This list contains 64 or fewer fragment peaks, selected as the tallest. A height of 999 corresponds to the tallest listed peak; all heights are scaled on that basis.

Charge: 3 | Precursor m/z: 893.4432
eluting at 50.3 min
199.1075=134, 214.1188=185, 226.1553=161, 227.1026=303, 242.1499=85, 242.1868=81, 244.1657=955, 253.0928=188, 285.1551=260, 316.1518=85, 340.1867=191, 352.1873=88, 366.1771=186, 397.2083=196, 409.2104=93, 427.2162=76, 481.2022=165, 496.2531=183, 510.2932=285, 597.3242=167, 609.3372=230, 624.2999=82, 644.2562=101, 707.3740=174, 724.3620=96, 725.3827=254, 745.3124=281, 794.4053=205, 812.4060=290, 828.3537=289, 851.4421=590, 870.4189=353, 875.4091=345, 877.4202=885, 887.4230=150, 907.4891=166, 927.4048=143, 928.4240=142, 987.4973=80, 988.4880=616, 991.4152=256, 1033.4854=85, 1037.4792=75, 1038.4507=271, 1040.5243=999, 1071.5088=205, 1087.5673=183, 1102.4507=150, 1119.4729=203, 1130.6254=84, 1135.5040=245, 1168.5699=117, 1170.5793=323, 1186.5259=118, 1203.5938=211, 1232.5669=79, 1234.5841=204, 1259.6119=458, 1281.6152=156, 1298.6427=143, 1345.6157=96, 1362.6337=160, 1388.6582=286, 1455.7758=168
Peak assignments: 244.1657 y2 | 496.2531 y4 | 609.3372 y5 | 724.3620 y6 | 887.4230 y7 | 988.4880 y8 | 1135.5040 y9 | 1234.5841 y10 | 1362.6337 y11 | 877.4202 y14²⁺ | 397.2083 b3 | 510.2932 b4 | 597.3242 b5 | 725.3827 b6 | 812.4060 b7 | 1040.5243 b9 | 1203.5938 b10 | 226.1553 y2-H2O | 1071.5088 y9-CH4SO | 1170.5793 y10-CH4SO | 1345.6157 y11-NH3 | 707.3740 b6-H2O | 794.4053 b7-H2O | 907.4891 b8-H2O | 1298.6427 b11-H2O | 199.1075 internal PE-CO | 227.1026 internal PE | 242.1499 internal IQ | 253.0928 internal HD | 316.1518 internal SLD | 340.1867 internal PEL | 366.1771 internal DLH | 427.2162 internal PELS | 481.2022 internal DLHD
Proposed peptides:
1. [Carbamidomethyl]-IPELSQSLDYIQVM[Oxidation]TYDLHDPK (fair)
Measured neutral mass: 2677.308 Da

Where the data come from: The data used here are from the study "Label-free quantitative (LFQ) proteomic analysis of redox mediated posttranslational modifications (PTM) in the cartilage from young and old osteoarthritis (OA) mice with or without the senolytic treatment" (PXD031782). Sample source (organism): Mus musculus. Conditions of this sample: strain: C57BL/6; material: knee joint cartilage; health: osteoarthritis (anterior cruciate ligament transection). Digestion: trypsin. The measurements were made on Q Exactive HF.